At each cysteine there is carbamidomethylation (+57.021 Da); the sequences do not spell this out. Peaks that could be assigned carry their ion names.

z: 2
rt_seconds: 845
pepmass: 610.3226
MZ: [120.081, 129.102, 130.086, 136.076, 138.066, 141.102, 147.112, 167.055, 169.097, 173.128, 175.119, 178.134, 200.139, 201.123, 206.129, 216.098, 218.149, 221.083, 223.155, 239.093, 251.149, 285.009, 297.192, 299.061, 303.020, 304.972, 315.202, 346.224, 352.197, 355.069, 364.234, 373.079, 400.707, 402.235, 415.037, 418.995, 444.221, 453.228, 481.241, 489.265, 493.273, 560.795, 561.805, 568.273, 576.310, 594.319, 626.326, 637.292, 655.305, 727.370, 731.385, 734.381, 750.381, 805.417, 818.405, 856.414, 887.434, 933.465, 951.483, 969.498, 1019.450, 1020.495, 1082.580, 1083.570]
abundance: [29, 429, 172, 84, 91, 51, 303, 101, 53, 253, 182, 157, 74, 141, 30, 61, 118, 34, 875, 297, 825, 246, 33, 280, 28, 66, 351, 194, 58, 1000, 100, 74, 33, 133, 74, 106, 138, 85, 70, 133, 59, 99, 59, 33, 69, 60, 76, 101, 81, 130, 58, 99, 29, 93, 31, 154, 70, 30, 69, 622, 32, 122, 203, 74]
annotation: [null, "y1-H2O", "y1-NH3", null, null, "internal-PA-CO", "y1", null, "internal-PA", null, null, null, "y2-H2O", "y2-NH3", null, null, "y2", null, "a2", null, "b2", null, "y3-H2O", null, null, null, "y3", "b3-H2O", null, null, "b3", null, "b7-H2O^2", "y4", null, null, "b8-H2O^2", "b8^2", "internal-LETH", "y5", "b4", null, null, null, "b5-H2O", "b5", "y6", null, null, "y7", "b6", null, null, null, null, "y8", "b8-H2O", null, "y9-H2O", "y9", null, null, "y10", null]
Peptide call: HLLETHSSPAK
Confidence in the match: 0.99
Mods: none
Elemental formula: C53H86N16O17
Precursor error: -4.1 ppm
Share of listed intensity explained: 59%
Backbone bonds with an ion: 10 of 10
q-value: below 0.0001
Protein match: Aftiphilin (Aftph, Q80WT5)
Location: 673-683
Protein's organism: Mus musculus
Precursor neutral mass: 1218.631 Da

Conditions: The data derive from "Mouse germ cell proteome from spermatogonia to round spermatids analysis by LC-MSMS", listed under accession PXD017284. The origin of the sample is Mus musculus. The sample: material: male germ cells; time: round spermatids; fraction: fraction 1. The proteins had been digested by trypsin. Spectra from Q Exactive HF, fragmentation method HCD.